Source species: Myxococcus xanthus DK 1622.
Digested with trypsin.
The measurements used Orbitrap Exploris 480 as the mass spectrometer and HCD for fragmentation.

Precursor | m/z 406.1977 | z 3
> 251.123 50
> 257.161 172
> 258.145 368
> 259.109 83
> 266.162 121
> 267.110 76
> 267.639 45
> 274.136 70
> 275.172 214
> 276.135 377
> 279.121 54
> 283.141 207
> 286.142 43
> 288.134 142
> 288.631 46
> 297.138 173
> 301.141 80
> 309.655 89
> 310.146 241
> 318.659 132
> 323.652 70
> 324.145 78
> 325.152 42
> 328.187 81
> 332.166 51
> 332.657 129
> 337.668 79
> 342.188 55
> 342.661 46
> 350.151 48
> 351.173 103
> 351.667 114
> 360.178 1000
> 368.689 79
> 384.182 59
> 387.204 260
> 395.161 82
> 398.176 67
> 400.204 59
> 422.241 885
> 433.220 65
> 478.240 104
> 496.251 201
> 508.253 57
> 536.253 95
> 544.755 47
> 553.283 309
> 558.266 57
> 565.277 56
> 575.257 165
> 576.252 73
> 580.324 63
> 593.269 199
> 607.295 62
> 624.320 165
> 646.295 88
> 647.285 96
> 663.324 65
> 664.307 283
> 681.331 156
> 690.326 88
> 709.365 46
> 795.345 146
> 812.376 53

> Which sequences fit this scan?
1. KHETN(-17.03)AMFQK (probable, 90%)

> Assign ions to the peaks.
275.172  y2
422.241  y3
553.283  y4
624.320  y5
266.162  b2
496.251  b4
593.269  b5
297.138  b5 2+
664.307  b6
332.657  b6 2+
795.345  b7
398.176  b7 2+
257.161  y2-H2O
258.145  y2-NH3
536.253  y4-NH3
607.295  y5-NH3
478.240  b4-H2O
575.257  b5-H2O
288.134  b5-H2O 2+
646.295  b6-H2O
647.285  b6-NH3
323.652  b6-H2O 2+
324.145  b6-NH3 2+
565.277  a5
267.110  HE internal
276.135  FQ internal